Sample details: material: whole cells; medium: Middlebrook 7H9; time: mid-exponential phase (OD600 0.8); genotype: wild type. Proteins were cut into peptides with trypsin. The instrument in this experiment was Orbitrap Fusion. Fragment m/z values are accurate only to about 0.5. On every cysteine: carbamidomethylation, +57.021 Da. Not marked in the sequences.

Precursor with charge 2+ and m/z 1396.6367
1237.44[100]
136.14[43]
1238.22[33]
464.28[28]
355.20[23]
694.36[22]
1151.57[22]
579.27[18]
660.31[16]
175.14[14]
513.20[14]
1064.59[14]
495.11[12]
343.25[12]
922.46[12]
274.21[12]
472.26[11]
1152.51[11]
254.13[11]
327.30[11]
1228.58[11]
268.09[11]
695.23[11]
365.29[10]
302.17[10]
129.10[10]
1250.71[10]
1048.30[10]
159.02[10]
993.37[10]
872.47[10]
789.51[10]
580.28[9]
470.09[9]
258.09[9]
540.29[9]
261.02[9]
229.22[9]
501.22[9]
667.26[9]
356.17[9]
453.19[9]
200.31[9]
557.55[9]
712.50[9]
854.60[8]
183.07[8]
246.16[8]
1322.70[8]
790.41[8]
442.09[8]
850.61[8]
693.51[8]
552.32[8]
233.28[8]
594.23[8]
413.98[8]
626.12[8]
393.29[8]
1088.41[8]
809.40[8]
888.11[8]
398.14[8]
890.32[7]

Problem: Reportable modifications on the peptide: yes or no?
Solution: Modifications to report: none.

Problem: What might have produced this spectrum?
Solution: GVYPPCSAFETWFVSAALDDDAFAR (secure)

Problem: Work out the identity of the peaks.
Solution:
129.10 a2
136.14 Y immonium
159.02 W immonium
175.14 y1
229.22 y2-NH3
246.16 y2
302.17 b3-H2O
393.29 y3
464.28 y4
579.27 y5
580.28 y5 iso1
626.12 y12++
694.36 y6
695.23 y6 iso1
809.40 y7
922.46 y8
993.37 y9
1064.59 y10
1151.57 y11
1152.51 y11 iso1
1237.44 y22++
1250.71 y12

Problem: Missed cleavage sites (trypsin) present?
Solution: No, none.

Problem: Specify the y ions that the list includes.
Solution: y1, y2, y3, y4, y5, y6, y7, y8, y9, y10, y11, y12 and y22.

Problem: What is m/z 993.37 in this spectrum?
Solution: It is y9 at m/z 993.37: the last 9 residues (ALDDDAFAR), charge 1+.

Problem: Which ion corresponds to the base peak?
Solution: You are looking at y22++ at m/z 1237.44, which corresponds to the last 22 residues (PPCSAFETWFVSAALDDDAFAR), charge 2+.